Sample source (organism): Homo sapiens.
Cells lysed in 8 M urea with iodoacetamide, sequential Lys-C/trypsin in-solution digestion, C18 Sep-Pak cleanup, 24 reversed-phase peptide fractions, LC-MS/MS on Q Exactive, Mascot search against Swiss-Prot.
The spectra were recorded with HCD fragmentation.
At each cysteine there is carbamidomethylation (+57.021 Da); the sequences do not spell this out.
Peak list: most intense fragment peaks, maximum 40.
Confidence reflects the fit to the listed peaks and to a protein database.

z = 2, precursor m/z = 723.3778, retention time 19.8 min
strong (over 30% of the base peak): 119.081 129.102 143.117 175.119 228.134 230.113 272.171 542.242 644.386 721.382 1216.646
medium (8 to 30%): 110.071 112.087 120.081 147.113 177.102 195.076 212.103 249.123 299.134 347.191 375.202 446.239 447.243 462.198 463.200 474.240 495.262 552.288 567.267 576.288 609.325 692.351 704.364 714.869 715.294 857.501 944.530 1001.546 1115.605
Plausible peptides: {"TQTNGSNVPFKPR": "firm, 99%"}
Cleavages seen: 7 of 12; From protein: General transcription factor II-I (GTF2I, P78347); Residues: 705-717; Organism: Homo sapiens; Stretches of unproven order: T1-Q2, T3-N4, N7-V8, P9-K11
Peak identities: y1+ = 175.119, y2+ = 272.171, y5+ = 644.386, y7+ = 857.501, y8+ = 944.530, y9+ = 1001.546, y11+ = 1216.646, b2+ = 230.113, b2-H2O+ = 212.103, precursor-NH3++ = 714.869, immonium R-NH3 = 112.087, immonium F = 120.081